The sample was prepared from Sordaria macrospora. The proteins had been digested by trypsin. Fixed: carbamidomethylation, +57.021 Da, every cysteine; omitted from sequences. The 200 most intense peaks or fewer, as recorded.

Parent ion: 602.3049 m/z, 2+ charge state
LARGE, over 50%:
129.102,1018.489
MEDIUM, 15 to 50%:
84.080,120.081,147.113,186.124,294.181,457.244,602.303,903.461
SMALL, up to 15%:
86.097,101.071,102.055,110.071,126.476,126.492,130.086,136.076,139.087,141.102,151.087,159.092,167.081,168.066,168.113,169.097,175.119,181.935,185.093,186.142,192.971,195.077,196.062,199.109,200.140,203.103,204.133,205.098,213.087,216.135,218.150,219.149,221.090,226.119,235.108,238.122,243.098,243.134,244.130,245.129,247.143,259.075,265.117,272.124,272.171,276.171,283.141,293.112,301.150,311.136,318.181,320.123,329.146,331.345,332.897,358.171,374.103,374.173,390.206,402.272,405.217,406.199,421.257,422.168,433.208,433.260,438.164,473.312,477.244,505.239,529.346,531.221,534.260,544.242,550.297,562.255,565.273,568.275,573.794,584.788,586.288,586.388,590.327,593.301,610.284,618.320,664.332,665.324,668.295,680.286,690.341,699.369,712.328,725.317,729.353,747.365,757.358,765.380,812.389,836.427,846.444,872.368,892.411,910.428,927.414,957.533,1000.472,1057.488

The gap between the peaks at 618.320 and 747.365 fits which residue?
gap=129.045; residue=glutamate (E); residue mass=129.043

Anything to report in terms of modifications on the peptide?
The answer is no.

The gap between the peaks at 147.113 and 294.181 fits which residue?
The spacing of 147.068 matches phenylalanine (F), whose residue mass is 147.068.

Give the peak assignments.
y1 at 147.113 | y2 at 294.181 | y3 at 457.244 | y4 at 586.288 | y5 at 699.369 | y6 at 846.444 | y7 at 903.461 | y8 at 1018.489 | y9++ at 573.794 | b2 at 186.124 | b3 at 301.150 | b4 at 358.171 | b5 at 505.239 | b6 at 618.320 | b7 at 747.365 | b8 at 910.428 | b9 at 1057.488 | y1-H2O at 129.102 | y1-NH3 at 130.086 | y2-H2O at 276.171 | y4-H2O at 568.275 | y8-H2O at 1000.472 | b2-H2O at 168.113 | b2-NH3 at 169.097 | b3-H2O at 283.141 | b7-H2O at 729.353 | b8-H2O at 892.411 | a5 at 477.244 | a6 at 590.327 | precursor-H2O++ at 593.301 | precursor++ at 602.303 | internal GF at 205.098 | internal KD-CO at 216.135 | internal LE at 243.134 | internal KD at 244.130 | internal EY-CO at 265.117 | internal EY at 293.112 | internal YF at 311.136 | internal GFL at 318.181 | internal DGF at 320.123 | internal LEY at 406.199 | internal DGFL at 433.208 | K-NH3 immonium at 84.080 | L/I immonium at 86.097 | E immonium at 102.055 | F immonium at 120.081 | Y immonium at 136.076

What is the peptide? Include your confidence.
GKDGFLEYFK
Match probability: 99%
Apparently also in the isolation window: EM(ox)DFDEFVR (2+), giving y1 at 175.119 | y3 at 421.257 | y4 at 550.297 | y5 at 665.324 | y6 at 812.389 | y7 at 927.414